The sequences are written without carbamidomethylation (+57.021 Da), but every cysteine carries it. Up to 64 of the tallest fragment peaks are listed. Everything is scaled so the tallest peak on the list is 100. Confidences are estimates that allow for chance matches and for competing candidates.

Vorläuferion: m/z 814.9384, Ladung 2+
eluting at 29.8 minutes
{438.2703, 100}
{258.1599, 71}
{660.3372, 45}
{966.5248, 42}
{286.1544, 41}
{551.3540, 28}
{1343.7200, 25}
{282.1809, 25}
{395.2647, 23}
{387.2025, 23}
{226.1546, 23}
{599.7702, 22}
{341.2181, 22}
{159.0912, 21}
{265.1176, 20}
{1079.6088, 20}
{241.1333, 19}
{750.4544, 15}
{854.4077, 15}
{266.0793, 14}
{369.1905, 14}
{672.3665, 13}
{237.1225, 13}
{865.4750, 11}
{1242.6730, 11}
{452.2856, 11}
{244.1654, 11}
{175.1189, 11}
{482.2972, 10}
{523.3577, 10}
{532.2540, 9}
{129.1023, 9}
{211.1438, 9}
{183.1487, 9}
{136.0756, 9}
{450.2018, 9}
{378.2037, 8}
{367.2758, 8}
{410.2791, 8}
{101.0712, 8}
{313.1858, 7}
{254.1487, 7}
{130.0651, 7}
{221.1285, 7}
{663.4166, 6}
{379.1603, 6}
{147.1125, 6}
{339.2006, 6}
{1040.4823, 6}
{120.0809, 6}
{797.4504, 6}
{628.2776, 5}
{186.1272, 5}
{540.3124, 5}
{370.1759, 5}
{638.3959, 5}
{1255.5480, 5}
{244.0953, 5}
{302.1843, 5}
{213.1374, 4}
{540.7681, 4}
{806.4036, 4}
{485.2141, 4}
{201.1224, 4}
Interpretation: WVTYITDSPKPPPK, confident
PTMs: none
Elemental formula: C78H117N17O21
Theoretical neutral mass: 1627.8610 Da
Precursor error: +0.8 ppm
Intensity explained: 59%
Backbone bonds with an ion: 11 of 13
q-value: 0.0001
Order not fixed by the main ion series: W1-V2, P9-K10
Fragment matches:
mz,ion
147.1125,y1
244.1654,y2
341.2181,y3
438.2703,y4
663.4166,y6
750.4544,y7
865.4750,y8
966.5248,y9
1079.6088,y10
540.3124,y10²⁺
1242.6730,y11
1343.7200,y12
672.3665,y12²⁺
286.1544,b2
387.2025,b3
129.1023,y1-H2O
226.1546,y2-H2O
369.1905,b3-H2O
532.2540,b4-H2O
258.1599,a2
201.1224,int. VT
237.1225,int. TY-CO
265.1176,int. TY
313.1858,int. SPK
378.2037,int. TYI
136.0756,imm Y
159.0912,imm W

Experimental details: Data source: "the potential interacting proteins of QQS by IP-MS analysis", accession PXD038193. Taxon: Arabidopsis thaliana. The sample: material: anthers; time: flower stage 12-15; genotype: QQS overexpression (35S:QQS-GFP); extract: anti-GFP immunoprecipitation. Digestion enzyme: trypsin. Instrument: LTQ; fragmentation: HCD.